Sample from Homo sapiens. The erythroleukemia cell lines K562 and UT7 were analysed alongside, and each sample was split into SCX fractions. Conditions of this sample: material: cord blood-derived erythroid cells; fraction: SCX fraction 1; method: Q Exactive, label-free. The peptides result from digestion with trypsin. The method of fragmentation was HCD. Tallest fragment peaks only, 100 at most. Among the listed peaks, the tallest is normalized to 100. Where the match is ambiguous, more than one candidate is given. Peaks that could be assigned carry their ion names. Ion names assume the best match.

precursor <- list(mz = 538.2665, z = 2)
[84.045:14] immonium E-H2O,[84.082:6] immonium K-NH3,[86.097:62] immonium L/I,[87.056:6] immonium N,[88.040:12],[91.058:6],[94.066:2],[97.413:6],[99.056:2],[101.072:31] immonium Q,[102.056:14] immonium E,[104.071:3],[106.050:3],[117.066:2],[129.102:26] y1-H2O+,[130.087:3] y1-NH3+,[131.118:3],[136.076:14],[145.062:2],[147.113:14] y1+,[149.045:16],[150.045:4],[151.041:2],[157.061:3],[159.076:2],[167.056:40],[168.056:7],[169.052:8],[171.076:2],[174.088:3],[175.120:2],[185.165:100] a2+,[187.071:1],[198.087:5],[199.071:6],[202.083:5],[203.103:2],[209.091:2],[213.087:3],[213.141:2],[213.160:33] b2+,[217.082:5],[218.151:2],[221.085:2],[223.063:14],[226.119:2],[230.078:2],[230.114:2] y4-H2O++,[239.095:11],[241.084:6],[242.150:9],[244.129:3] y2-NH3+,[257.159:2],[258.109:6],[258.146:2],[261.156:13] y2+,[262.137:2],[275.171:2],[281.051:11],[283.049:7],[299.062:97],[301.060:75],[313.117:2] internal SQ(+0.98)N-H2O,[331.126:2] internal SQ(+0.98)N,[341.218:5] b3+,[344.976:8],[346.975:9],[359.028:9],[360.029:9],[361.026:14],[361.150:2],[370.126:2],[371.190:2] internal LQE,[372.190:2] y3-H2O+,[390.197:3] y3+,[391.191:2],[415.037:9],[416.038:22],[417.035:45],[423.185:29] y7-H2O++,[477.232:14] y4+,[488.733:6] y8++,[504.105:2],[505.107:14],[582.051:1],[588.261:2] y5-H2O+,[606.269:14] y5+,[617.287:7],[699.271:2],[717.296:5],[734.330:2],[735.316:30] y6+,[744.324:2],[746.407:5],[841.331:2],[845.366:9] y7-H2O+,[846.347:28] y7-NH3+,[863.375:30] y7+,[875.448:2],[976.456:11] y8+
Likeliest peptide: VLQEESQ(+0.98)NK
Reliability: more likely than not, 80%
Lower-ranked matches: VLQEESQN(+0.98)K (less likely, 20%)
The fragments leave the site open.
Protein: Spectrin alpha chain, erythrocytic 1 (SPTA1, P02549)
Organism: Homo sapiens
Neutral mass: 1074.518 Da